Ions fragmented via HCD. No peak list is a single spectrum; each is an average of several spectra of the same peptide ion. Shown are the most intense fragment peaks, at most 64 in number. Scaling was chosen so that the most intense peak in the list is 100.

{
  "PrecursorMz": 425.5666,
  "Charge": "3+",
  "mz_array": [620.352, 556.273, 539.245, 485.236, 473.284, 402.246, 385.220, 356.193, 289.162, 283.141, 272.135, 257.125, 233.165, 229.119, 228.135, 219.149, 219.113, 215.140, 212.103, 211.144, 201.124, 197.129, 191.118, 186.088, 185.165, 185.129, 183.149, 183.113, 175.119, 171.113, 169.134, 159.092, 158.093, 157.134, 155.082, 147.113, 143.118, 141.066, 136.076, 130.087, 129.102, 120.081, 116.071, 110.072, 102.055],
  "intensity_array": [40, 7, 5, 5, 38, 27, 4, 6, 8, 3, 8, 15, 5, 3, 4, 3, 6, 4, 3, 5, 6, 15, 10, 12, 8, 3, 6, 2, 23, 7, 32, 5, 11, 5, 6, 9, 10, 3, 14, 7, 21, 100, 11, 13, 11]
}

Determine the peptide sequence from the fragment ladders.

The precursor m/z of 425.5666 at charge 3+ translates to a neutral mass of 1273.678 Da.

The y ladder begins at 19.018 (water plus a proton) and is read from the C-terminus:
y1 175.119: +156.101 = R
y2 289.162: +114.043 = N
y3 402.246: +113.084 = L/I
y4 473.284: +71.038 = A
y5 620.352: +147.068 = F
Spacing between the final y ion and MH+: 654.33 = a gap, left open

Starting from a proton (1.007), the b series reads from the N-terminus:
b2 186.088: +185.081 = possibly A + N, or G + Q
b3 257.125: +71.037 = A
b4 356.193: +99.068 = V
b5 485.236: +129.043 = E
b6 556.273: +71.037 = A

b 556.273 plus y 620.352 differs from the neutral mass plus two protons by 99.07 = V

Reading, N- to C-terminus: [185.081 Da]AVEAVFALNR (unresolved stretches are given as masses). Each L may be isoleucine.

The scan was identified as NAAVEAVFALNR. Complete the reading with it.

185.081 Da is NA, whose residues add up to 185.080.
Total: 1273.678 Da calculated, 1273.678 Da from the precursor.

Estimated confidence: very strong
Assignments:
175.119: y1
289.162: y2
402.246: y3
473.284: y4
620.352: y5
186.088: b2
257.125: b3
356.193: b4
485.236: b5
556.273: b6
272.135: y2-17
385.220: y3-17
539.245: b6-17
158.093: a2
143.118: internal AV-28
157.134: internal AL-28
171.113: internal AV
185.129: internal AL
191.118: internal FA-28
201.124: internal VE-28
219.113: internal FA
228.135: internal LN
229.119: internal VE
102.055: imm. E
120.081: imm. F